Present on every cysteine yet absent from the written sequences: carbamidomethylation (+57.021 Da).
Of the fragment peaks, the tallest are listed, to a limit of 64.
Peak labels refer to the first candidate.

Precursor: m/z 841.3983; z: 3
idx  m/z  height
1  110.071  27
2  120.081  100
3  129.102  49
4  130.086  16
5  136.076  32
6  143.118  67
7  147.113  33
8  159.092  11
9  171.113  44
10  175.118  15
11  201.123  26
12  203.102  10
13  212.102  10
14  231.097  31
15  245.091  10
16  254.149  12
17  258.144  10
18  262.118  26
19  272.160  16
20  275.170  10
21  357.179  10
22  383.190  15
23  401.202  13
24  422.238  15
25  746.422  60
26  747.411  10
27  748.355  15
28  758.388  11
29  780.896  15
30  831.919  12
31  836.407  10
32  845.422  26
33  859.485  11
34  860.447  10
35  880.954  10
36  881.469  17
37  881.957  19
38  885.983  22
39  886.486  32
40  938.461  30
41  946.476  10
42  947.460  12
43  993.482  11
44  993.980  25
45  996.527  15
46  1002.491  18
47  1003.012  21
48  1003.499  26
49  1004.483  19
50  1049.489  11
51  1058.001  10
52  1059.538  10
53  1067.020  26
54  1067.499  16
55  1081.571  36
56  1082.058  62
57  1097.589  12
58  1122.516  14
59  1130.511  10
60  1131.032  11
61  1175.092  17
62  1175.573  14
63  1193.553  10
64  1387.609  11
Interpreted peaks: H immonium at 110.07, F immonium at 120.08, y1-H2O at 129.10, y1-NH3 at 130.09, Y immonium at 136.08, y1 at 147.11, W immonium at 159.09, int(PN) at 212.10, b2-NH3 at 245.09, y2-NH3 at 258.14, b2 at 262.12, y2 at 275.17, y3 at 422.24, y6 at 746.42, y12++ at 780.90, y13-H2O++ at 836.41, y13++ at 845.42, y14++ at 938.46, y15-H2O++ at 993.48, y15-NH3++ at 993.98, y15++ at 1002.49, y16-H2O++ at 1058.00, y16++ at 1067.02, y17-NH3++ at 1122.52, y17++ at 1131.03
ID: FNQEQWEYYHTHIPNIFQK
P(correct): 0.99
Calculated mass: 2521.1815 Da; Mass error: -3.3 ppm; Cleavages seen: 10 of 18; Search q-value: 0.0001; Species: Mus musculus; Measured neutral mass: 2521.173 Da; Residues the ladder does not order: F1-N2, Y8-I13, P14-I16

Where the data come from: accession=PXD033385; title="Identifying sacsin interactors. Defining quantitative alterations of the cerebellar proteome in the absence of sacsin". Organisms in this study: Homo sapiens and Mus musculus. Sample conditions: strain: C57BL/6; material: cerebellum; genotype: wild type; extract: whole tissue lysate (8 M urea); method: Orbitrap Exploris 480. Proteins were proteolysed with trypsin. The data were collected using HCD fragmentation.